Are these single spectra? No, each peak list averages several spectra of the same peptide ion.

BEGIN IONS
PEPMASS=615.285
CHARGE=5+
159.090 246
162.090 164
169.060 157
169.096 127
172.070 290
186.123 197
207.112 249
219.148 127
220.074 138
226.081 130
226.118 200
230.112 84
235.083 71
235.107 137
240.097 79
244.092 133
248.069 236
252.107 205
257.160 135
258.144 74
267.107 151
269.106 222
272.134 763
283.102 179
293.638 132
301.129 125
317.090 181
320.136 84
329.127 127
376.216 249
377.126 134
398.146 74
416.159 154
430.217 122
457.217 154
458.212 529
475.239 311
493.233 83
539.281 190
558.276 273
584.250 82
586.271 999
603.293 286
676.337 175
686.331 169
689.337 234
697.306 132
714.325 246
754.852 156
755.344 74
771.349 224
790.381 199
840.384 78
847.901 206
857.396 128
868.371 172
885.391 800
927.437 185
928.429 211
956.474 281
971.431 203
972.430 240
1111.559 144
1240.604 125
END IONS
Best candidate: S(fo)RWQQGNVFSC(cam)SVMHEALHNHYTQK
Chance of being right: 0.50
Other candidates: (fo)-SRWQQGNVFSC(cam)SVMHEALHNHYTQK [0.50]
The peaks do not settle the modification site.
Peak annotations (first sequence): y3 376.216; y4 539.281; y5 676.337; y5(3+) 226.118; y6 790.381; y7 927.437; y9 1111.559; y10 1240.604; y11(2+) 689.337; y12(2+) 754.852; y14(2+) 847.901; y16(2+) 971.431; b2 272.134; b3 458.212; b4 586.271; b4(2+) 293.638; b5 714.325; b6 771.349; b7 885.391; y2-18 257.160; y2-17 258.144; b5-17 697.306; b7-17 868.371; a3 430.217; a4 558.276; a5 686.331; a7 857.396; int. GN 172.070; int. FS-28 207.112; int. SC(cam)-28 220.074; int. TQ 230.112; int. FS 235.107; int. SC(cam) 248.069; int. HN 252.107; int. HE 267.107; int. MH 269.106; int. HY 301.129; int. MHE 398.146; W immonium 159.090; y12(2+) isotope 755.344; y7 isotope 928.429

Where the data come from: Frag. method: HCD.